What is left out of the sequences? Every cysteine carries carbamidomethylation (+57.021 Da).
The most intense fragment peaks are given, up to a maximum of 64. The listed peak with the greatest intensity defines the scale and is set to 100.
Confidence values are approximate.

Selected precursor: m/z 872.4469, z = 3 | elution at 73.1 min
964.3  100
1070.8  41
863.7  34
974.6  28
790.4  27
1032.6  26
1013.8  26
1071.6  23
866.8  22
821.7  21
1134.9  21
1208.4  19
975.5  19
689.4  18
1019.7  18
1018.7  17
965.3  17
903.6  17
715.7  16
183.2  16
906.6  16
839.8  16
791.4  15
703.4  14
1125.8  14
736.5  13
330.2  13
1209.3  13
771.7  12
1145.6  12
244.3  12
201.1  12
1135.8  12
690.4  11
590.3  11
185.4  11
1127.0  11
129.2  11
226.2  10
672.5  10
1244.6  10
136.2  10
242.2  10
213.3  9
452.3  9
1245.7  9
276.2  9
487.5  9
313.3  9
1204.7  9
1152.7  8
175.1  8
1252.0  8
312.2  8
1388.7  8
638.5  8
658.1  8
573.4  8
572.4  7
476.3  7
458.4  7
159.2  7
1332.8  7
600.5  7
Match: [Acetyl]-ASFQNVGLDRPSDLVALSGGHTFGK
Posterior probability: 0.75
Close rivals: none
Marked peaks:
- y19++, 964.3
- y21++, 1070.8
- y10, 974.6
- y8, 790.4
- y20++, 1013.8
- p-H2O+++, 866.8
- y16++ or b15++, 821.7
- y22++, 1134.9
- y23++, 1208.4
- y10 isotope, 975.5
- b6, 689.4
- y9, 903.6
- b13++, 715.7
- b2-H2O, 183.2
- y8 isotope, 791.4
- y7, 703.4
- y22-H2O++, 1125.8
- b3-H2O, 330.2
- b2, 201.1
- b5, 590.3
- y1-H2O, 129.2
- y4, 452.3
- y24++, 1252.0
- y14, 1388.7
- b12++, 658.1
- b5-NH3, 573.4
- b4, 476.3
- b4-H2O, 458.4

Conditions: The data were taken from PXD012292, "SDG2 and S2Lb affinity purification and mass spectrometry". The material is from Arabidopsis thaliana. The sample: material: seedlings; time: 10 days old. Digested with trypsin. Acquired on Orbitrap Fusion. Fragment m/z values are accurate only to about 0.5.